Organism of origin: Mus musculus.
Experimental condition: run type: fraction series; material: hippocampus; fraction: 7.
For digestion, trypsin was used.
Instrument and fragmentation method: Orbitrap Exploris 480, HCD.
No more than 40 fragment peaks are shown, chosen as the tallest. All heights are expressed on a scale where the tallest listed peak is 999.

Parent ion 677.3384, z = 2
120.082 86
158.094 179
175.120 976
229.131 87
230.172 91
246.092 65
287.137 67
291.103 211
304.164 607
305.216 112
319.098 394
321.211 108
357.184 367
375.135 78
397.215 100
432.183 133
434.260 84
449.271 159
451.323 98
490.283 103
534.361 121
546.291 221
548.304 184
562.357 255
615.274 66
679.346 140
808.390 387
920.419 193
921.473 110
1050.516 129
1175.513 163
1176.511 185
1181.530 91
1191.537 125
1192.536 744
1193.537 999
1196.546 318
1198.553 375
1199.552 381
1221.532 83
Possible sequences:
1) (tmtpro)-ENMEIEER, 0.99
Mods: a TMTpro tag on the N-terminus
Chemical formula: C49[13C]7H93N13[15N]2O21S
Mass error: +4.1 ppm
Matched intensity: 37%
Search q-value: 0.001
From protein: SWI/SNF-related matrix-associated actin-dependent regulator of chromatin subfamily A member 1 (Smarca1, Q6PGB8)
Residues: 1018-1025
Measured neutral mass: 1352.662 Da
Order taken from the database: none
Peak annotations:
120.082 86 unknown
158.094 179 y1-NH3
175.120 976 y1
229.131 87 unknown
230.172 91 unknown
246.092 65 unknown
287.137 67 y2-NH3
291.103 211 unknown
304.164 607 y2
305.216 112 cleaved tag
319.098 394 unknown
321.211 108 unknown
357.184 367 unknown
375.135 78 int(NME)
397.215 100 unknown
432.183 133 unknown
434.260 84 b1
449.271 159 unknown
451.323 98 unknown
490.283 103 unknown
534.361 121 unknown
546.291 221 y4
548.304 184 b2
562.357 255 unknown
615.274 66 unknown
679.346 140 b3
808.390 387 b4
920.419 193 y7
921.473 110 b5
1050.516 129 b6
1175.513 163 unknown
1176.511 185 unknown
1181.530 91 unknown
1191.537 125 unknown
1192.536 744 unknown
1193.537 999 unknown
1196.546 318 unknown
1198.553 375 unknown
1199.552 381 unknown
1221.532 83 unknown